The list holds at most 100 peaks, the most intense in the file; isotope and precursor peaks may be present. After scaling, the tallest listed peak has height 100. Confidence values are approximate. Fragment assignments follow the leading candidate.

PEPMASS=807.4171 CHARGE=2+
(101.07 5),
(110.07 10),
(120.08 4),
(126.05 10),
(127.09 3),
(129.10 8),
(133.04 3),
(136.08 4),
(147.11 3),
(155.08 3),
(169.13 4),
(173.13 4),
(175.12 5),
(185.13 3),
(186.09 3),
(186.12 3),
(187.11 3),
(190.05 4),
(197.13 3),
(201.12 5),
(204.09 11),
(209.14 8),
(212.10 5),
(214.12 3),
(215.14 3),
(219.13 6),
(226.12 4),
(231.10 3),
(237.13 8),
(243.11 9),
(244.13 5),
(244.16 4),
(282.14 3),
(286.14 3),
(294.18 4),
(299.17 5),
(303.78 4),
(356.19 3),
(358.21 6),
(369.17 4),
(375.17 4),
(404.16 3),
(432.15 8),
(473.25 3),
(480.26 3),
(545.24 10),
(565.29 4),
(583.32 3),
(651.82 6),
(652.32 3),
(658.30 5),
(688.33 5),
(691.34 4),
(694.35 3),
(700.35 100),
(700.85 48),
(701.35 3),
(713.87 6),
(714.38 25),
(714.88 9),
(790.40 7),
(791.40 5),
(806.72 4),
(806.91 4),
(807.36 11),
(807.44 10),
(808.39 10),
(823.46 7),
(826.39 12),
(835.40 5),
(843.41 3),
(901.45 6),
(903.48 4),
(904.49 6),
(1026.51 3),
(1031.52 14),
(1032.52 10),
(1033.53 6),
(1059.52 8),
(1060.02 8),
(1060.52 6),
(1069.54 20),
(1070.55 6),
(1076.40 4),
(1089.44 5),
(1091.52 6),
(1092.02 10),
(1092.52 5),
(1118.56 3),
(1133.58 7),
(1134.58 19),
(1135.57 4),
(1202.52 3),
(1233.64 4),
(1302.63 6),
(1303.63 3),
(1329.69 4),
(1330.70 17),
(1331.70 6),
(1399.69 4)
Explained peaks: immonium F (120.08); y1 (175.12); b2-H2O (197.13); b2 (215.14); int. PPS (282.14); b3-H2O (294.18); int. PPSS (369.17); y5 (473.25); b6-H2O (565.29); y14^2 (651.82); y14^2 iso1 (652.32); y8 (688.33); y15-H2O^2 (691.34); y15^2 (700.35); y15^2 iso1 (700.85); y15^2 iso2 (701.35); y9 (835.40); y11 (1031.52); y11 iso1 (1032.52); y11 iso2 (1033.53); y12 (1118.56); y14 (1302.63); y14 iso1 (1303.63); y15 (1399.69)
Top candidate: ITPPSSPVFGGTPGSGR
Estimated confidence: 0.99
Alternative assignments: none in contention
Modified residues: none | Monoisotopic mass: 1612.8209 Da | Precursor error: -0.8 ppm | Share of listed intensity explained: 35% | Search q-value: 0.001 | Order not fixed by the main ion series: I1-T2, P4-S5, P7-V8, G10-T12, P13-G16

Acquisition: The sample was sourced from Actinia fragacea. Peptides were produced with trypsin as the protease. Precursors were fragmented using HCD; instrument: Q Exactive HF.